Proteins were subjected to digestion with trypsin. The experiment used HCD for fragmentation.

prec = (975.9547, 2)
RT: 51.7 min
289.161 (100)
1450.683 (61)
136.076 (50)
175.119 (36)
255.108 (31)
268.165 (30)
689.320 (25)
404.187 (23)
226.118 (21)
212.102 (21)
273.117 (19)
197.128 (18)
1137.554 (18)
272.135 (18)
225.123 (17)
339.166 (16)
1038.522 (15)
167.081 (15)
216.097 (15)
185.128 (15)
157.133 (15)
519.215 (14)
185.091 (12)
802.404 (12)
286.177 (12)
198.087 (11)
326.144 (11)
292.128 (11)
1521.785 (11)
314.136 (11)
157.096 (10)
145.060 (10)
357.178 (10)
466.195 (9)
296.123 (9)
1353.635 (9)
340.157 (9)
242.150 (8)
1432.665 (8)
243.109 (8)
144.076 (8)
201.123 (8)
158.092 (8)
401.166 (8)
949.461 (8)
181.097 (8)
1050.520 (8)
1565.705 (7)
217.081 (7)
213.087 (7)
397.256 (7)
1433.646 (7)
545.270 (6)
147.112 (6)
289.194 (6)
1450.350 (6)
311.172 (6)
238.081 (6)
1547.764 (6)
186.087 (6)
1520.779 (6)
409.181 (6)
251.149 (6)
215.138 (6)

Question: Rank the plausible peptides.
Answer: GSQLDPSESTFLGLDDNR
Confidence: 99%

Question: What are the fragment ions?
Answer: 145.060 [b2], 157.096 [internal PS-CO], 158.092 [y1-NH3], 167.081 [internal PS-H2O], 175.119 [y1], 185.091 [internal PS], 198.087 [internal SQ-H2O], 213.087 [internal DP], 216.097 [internal SQ], 217.081 [internal SE], 242.150 [internal QL], 255.108 [b3-H2O], 272.135 [y2-NH3], 273.117 [b3], 289.161 [y2], 296.123 [internal PSE-H2O], 314.136 [internal PSE], 357.178 [internal QLD], 401.166 [internal PSES], 404.187 [y3], 519.215 [y4], 689.320 [y6], 802.404 [y7], 1050.520 [y9], 1137.554 [y10], 1353.635 [y12], 1432.665 [y13-H2O], 1433.646 [y13-NH3], 1450.683 [y13], 1565.705 [y14]

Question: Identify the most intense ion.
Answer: The ion observed at m/z 289.161 is y2. It represents the last 2 residues (NR), charge 1+.

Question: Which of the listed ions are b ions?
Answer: b2 and b3.